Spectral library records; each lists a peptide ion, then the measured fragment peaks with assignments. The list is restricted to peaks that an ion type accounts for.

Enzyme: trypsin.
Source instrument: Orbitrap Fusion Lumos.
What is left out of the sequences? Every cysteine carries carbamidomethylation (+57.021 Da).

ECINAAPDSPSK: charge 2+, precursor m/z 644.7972
102.055 5 a1
129.102 4 y1-H2O
147.113 5 y1
186.088 4 NA internal
228.134 8 IN internal
234.145 7 y2
262.085 7 a2
272.070 35 b2-H2O
290.080 40 b2
299.171 5 INA internal
300.118 10 PDS internal
313.188 5 y3-H2O
331.197 38 y3
385.155 11 b3-H2O
418.229 38 y4
484.204 4 PDSPS internal
499.191 9 b4-H2O
533.256 6 y5
570.232 24 b5-H2O
612.297 10 y6-H2O
630.308 100 y6
683.334 4 y7-H2O
701.345 41 y7
772.382 30 y8
869.397 10 y9-NH3
886.424 46 y9
982.488 3 y10-NH3
999.505 21 y10
Confidence in the match: 99%

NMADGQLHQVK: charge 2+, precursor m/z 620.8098
104.053 9 imm. M
129.102 21 y1-H2O
130.086 8 y1-NH3
147.113 40 y1
218.096 58 a2
229.064 10 b2-NH3
246.090 45 b2
246.181 6 y2
300.102 8 b3-NH3
317.126 29 b3
356.228 7 y3-H2O
357.213 9 y3-NH3
379.208 5 QLH internal
511.299 33 y4
624.379 11 y5
752.439 5 y6
809.464 50 y7
907.467 5 y8-NH3
924.487 49 y8
995.526 100 y9
1126.567 21 y10
Confidence in the match: 99%

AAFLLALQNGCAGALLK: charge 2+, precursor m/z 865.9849
120.081 69 imm. F
129.102 27 y1-H2O
147.112 33 y1
290.149 100 b3
332.197 19 AFL internal
375.237 20 a4
403.234 30 b4
445.280 30 AFLL internal
501.342 19 y5
516.319 15 b5
559.362 16 a6
587.356 25 b6
789.426 18 y8
903.476 59 y9
1014.505 30 y10-NH3
1031.529 38 y10
1144.607 40 y11
1215.652 82 y12
1328.719 39 y13
Confidence in the match: 99%

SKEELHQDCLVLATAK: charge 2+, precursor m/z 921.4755
110.071 9 imm. H
129.102 35 y1-H2O
130.086 14 y1-NH3
147.113 25 y1
200.139 5 y2-H2O
216.134 12 b2
218.150 29 y2
259.092 6 EE internal
319.197 38 y3
327.165 8 b3-H2O
345.176 10 b3
372.225 8 y4-H2O
389.149 6 DCL internal
390.234 35 y4
474.219 13 b4
488.213 7 DCLV internal
503.318 29 y5
559.310 7 a5
587.303 11 b5
602.388 9 y6
628.326 5 y11++
696.365 19 a6
724.360 30 b6
804.397 6 b14-NH3++
852.423 15 b7
875.502 9 y8
912.964 7 prec-NH3++
967.450 13 b8
990.531 16 y9
1099.484 6 a9
1101.565 5 y10-NH3
1118.583 20 y10
1127.480 26 b9
1212.564 32 a10
1222.550 10 b10-H2O
1237.625 7 y11-H2O
1240.560 71 b10
1255.645 31 y11
1311.637 8 a11
1321.623 5 b11-H2O
1339.628 88 b11
1452.710 18 b12
1523.758 6 b13
1626.808 7 y14
1841.941 100 prec
Confidence in the match: 99%